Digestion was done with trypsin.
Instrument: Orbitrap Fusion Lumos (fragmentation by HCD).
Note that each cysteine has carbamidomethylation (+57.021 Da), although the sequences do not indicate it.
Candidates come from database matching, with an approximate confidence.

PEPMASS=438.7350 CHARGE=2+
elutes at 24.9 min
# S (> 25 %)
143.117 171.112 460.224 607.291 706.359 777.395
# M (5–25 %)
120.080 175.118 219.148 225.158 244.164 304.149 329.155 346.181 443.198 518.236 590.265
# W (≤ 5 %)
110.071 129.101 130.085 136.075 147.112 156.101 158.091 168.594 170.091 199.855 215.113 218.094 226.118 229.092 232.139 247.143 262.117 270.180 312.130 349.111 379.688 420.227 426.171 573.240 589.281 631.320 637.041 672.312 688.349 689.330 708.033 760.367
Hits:
- VAVFNNGR (confidence 99%)
Modifications: none | Molecular formula: C38H61N13O11 | Calculated mass: 875.4613 Da | Precursor error: -6.7 ppm | Matched intensity: 86% | Precursor neutral mass: 875.455 Da
Fragment ions: 175.118 y1+, 232.139 y2+, 346.181 y3+, 460.224 y4+, 607.291 y5+, 304.149 y5++, 706.359 y6+, 777.395 y7+, 171.112 b2+, 270.180 b3+, 158.091 y1-NH3+, 215.113 y2-NH3+, 329.155 y3-NH3+, 443.198 y4-NH3+, 590.265 y5-NH3+, 689.330 y6-NH3+, 760.367 y7-NH3+, 143.117 a2+, 219.148 int(VF-CO), 229.092 int(NN), 247.143 int(VF), 262.117 int(FN), 120.080 immonium F